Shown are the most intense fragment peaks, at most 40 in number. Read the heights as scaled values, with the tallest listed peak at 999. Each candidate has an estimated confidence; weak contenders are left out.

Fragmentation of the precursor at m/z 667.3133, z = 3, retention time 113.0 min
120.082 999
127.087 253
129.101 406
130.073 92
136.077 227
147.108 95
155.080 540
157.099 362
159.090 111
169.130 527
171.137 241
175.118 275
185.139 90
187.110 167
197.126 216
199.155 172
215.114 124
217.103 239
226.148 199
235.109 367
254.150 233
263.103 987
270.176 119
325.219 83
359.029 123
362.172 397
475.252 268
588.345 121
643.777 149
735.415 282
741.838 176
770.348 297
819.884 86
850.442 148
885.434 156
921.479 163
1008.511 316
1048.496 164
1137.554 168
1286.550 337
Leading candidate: FDVVGPVC(mmts)ESADFLGKDR
Estimated probability: 99%
Other candidates: none in contention
PTMs: methylthio (MMTS) blocking on C8
Formula: C87H134N22O28S2
Calculated mass: 1998.9179 Da
Error: +0.1 ppm
Bonds covered: 12 of 17
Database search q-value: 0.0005
Neutral mass: 1998.918 Da
Stretches of unproven order: F1-D2, P6-V7, L14-D17
Interpreted peaks:
175.118 → y1
588.345 → y5
735.415 → y6
850.442 → y7
921.479 → y8
1008.511 → y9
1137.554 → y10
1286.550 → y11
643.777 → y11(2+)
741.838 → y13(2+)
770.348 → y14(2+)
819.884 → y15(2+)
263.103 → b2
362.172 → b3
235.109 → a2
127.087 → internal GP-28
129.101 → internal VG-28
155.080 → internal GP
157.099 → internal VG
254.150 → internal VGP
120.082 → immonium F

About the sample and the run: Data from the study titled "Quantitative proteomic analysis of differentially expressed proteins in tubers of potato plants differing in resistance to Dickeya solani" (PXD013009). organism=Solanum tuberosum. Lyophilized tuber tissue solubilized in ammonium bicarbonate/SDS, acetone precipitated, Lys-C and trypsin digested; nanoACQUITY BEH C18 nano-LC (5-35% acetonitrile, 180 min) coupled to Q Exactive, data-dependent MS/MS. Sample conditions: material: tuber tissue. Peptides were generated by digestion with trypsin. Instrument of acquisition: Q Exactive.